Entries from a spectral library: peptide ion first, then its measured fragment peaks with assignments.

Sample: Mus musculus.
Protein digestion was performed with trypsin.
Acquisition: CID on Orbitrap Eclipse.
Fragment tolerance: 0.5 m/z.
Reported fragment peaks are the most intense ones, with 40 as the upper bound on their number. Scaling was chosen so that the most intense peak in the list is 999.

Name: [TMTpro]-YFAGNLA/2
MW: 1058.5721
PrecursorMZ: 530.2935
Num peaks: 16
203.10 15 y2
357.16 35 y4-17
394.34 11
428.18 17
429.25 102
445.32 12
468.36 16 b1
471.93 42
477.26 10
485.86 999
512.85 27
521.53 149 parent-18^2
592.19 12
615.40 34 b2
686.35 61 b3
857.58 221 b5
How sure: very strong, 99%

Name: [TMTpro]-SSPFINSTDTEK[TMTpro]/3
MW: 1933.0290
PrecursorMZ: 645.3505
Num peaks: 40
389.84 45
418.74 101 b5^2
440.28 50
449.07 35
450.16 46
451.33 742 y1
452.52 34 y1 13C
475.84 81 b6^2
479.30 43 b2
483.79 69 y6-18^2
510.53 52
519.27 225 b7^2
540.75 78 y7-18^2
549.80 125 y7^2
560.88 386 b8-18^2
569.77 70 b8^2
580.48 354 y2
618.12 59
618.67 50
624.65 35
625.16 32
627.46 361 b9^2
629.38 43
630.23 63
633.46 999
634.63 41
668.81 129 b10-18^2
677.89 550 b10^2
681.44 176 y3
723.34 144 b4
724.45 102
733.51 695 b11-18^2
742.31 203 b11^2
778.44 125 y4-18
796.41 170 y4
836.58 267 b5
879.37 79
897.52 63 y5
950.53 123 b6
1037.60 63 b7
How sure: very strong, 99%

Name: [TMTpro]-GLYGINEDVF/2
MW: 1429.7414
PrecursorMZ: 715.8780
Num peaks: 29
359.18 40
451.51 16
458.29 29 b2-17
475.40 32 b2
512.81 13
526.44 52
529.37 12
569.53 15
575.30 28
583.96 319
619.34 62
623.36 31 y5
624.20 13 y5 13C
624.89 38
633.43 999
634.77 22
638.48 35 b3
680.79 10
692.33 16
695.45 16 b4
793.39 14
808.59 152 b5
809.44 11 b5 13C
862.22 22
922.50 34 b6
956.34 14
1051.54 30
1166.52 132 b8
1167.45 14 b8 13C
How sure: very strong, 99%